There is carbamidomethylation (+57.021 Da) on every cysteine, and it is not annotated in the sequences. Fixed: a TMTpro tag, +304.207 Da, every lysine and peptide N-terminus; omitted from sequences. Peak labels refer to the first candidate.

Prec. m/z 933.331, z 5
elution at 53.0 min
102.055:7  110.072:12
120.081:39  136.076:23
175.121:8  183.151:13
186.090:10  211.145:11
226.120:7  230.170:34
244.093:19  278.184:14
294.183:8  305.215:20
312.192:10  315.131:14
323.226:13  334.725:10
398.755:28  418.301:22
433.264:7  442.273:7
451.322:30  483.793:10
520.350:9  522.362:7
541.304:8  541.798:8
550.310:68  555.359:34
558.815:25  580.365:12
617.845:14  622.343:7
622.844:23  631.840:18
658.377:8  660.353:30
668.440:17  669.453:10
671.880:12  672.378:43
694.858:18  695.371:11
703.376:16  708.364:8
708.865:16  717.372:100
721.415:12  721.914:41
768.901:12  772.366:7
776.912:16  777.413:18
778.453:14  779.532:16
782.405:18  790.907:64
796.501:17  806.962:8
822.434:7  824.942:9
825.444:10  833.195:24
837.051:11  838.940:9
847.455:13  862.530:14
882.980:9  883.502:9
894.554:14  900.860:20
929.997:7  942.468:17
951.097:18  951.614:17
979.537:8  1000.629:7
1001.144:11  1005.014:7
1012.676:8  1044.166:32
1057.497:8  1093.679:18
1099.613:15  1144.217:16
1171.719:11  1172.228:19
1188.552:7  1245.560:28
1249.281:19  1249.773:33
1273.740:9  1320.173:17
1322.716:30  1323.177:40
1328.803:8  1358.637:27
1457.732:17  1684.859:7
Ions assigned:
- E immonium, 102.06
- H immonium, 110.07
- F immonium, 120.08
- Y immonium, 136.08
- int(PL-CO), 183.15
- int(AN), 186.09
- int(PL), 211.15
- int(NE), 244.09
- b2++, 278.18
- int(PLT-H2O), 294.18
- whole tag, 305.22
- int(PLT), 312.19
- int(ANE), 315.13
- b3++, 334.73
- b4++, 398.76
- b1, 418.30
- b5-H2O++, 433.26
- b5++, 442.27
- y1, 451.32
- b6-H2O++, 483.79
- b7-H2O++, 541.30
- b7-NH3++, 541.80
- b7++, 550.31
- b2, 555.36
- y2, 580.37
- b8-H2O++, 622.84
- b8++, 631.84
- b9++, 660.35
- b3, 668.44
- b10-H2O++, 708.36
- b10-NH3++, 708.87
- b10++, 717.37
- y5++, 779.53
- b11-NH3++, 782.41
- b11++, 790.91
- b4, 796.50
- y14+++, 833.20
- y6++, 837.05
- b12-NH3++, 838.94
- b12++, 847.46
- b13++, 882.98
- y7++, 894.55
- y8++, 951.10
- y9++, 1000.63
- y3, 1012.68
- y10++, 1044.17
- y11++, 1093.68
- b7, 1099.61
- y12++, 1144.22
- y14++, 1249.28
- y14++ 13C, 1249.77
- b22-H2O++, 1323.18
ID: LHLQSTDYGNFLANEASPLTVSVIDDKLKEK (prob. 99%)
Modified residues: only the fixed ones
Calculated monoisotopic mass: 4661.6062 Da
Matched intensity: 60%
Bonds covered: 24 of 30
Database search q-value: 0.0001
Protein match: V-type proton ATPase subunit d 1 (Atp6v0d1, P51863)
Position in protein: 47-77
Taxon: Mus musculus

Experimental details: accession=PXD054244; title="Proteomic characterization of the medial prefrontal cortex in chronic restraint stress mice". The sample was prepared from Mus musculus. Sample conditions: material: medial prefrontal cortex. The digest was prepared with trypsin. Measurements were performed with Orbitrap Fusion Lumos as the instrument.